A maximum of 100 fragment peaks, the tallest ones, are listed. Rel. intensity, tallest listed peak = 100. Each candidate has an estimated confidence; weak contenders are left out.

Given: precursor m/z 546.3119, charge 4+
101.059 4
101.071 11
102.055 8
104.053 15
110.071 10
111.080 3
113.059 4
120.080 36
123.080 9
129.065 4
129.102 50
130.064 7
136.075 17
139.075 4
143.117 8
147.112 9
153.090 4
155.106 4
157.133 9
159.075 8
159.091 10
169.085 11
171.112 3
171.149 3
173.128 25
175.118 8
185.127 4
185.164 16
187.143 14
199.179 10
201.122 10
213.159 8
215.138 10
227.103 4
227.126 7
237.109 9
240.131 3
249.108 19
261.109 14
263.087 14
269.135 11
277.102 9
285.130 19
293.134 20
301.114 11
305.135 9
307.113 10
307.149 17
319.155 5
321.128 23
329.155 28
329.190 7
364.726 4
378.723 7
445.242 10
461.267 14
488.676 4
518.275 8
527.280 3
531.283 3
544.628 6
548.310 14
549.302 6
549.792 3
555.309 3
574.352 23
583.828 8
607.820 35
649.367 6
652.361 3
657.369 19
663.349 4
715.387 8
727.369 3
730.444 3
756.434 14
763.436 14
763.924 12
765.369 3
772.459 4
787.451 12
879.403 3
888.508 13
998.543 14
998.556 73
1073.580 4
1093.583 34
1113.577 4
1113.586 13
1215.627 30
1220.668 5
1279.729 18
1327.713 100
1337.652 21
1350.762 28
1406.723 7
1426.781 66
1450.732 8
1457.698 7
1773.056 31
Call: MKLGVQVVITDPEKLDQIR - secure, 99%
Calculated monoisotopic mass: 2181.2191 Da; Error: -0.3 ppm; Share of listed intensity explained: 31%; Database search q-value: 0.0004; Measured neutral mass: 2181.218 Da
Peak identities:
175.118  y1
531.283  y4
772.459  y6
998.556  y8
1113.586  y9
607.820  y10²⁺
1327.713  y11
1426.781  y12
763.436  y13²⁺
657.369  b6
329.190  b6²⁺
756.434  b7
378.723  b7²⁺
583.828  b11-H2O²⁺
101.071  Q immonium
102.055  E immonium
104.053  M immonium

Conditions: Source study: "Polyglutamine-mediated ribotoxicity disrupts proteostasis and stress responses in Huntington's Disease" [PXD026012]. The study covers Homo sapiens and Mus musculus. Sample conditions: method: HCD, Orbitrap MS/MS peak list (MaxQuant). The protein sample was treated with trypsin for digestion. Peaks come from MaxQuant's processed lists, in which most multiply charged fragments are given as 1+.